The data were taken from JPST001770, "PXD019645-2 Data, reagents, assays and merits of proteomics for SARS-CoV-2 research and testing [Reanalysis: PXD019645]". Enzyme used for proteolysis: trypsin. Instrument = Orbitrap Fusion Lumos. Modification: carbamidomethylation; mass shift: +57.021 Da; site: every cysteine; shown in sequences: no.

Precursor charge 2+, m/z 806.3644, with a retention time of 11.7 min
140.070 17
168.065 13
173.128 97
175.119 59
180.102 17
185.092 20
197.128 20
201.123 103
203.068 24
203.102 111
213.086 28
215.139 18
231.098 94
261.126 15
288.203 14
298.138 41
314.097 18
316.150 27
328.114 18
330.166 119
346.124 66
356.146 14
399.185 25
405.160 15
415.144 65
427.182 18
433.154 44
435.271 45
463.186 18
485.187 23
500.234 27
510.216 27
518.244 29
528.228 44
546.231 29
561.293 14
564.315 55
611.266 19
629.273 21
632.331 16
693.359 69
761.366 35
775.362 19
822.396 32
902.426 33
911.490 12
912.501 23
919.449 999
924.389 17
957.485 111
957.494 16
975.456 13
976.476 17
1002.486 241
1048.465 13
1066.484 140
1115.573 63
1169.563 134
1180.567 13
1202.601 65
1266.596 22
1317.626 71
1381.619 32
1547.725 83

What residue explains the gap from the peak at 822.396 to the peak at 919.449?
The interval measures 97.053 and matches proline (P), residue mass 97.053.

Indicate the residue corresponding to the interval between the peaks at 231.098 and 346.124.
The residue matching the gap of 115.026 is aspartate (D), residue mass 115.027.

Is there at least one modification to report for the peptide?
Yes. Modification entry: oxidation on M6.

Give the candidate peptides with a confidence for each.
TEDSLM(ox)PEEEFLR 99%

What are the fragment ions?
175.119 (y1) | 288.203 (y2) | 435.271 (y3) | 564.315 (y4) | 693.359 (y5) | 822.396 (y6) | 919.449 (y7) | 1066.484 (y8) | 1266.596 (y10) | 1381.619 (y11) | 231.098 (b2) | 346.124 (b3) | 433.154 (b4) | 902.426 (y7-NH3) | 1002.486 (y8-CH4SO) | 1048.465 (y8-H2O) | 1115.573 (y9-CH4SO) | 1202.601 (y10-CH4SO) | 1317.626 (y11-CH4SO) | 213.086 (b2-H2O) | 328.114 (b3-H2O) | 415.144 (b4-H2O) | 528.228 (b5-H2O) | 629.273 (b6-CH4SO) | 203.102 (a2) | 405.160 (a4) | 173.128 (int(SL-CO)) | 201.123 (int(SL)) | 261.126 (int(LM(ox))) | 298.138 (int(DSL-H2O)) | 316.150 (int(DSL)) | 356.146 (int(PEE)) | 463.186 (int(DSLM(ox))) | 485.187 (int(PEEE))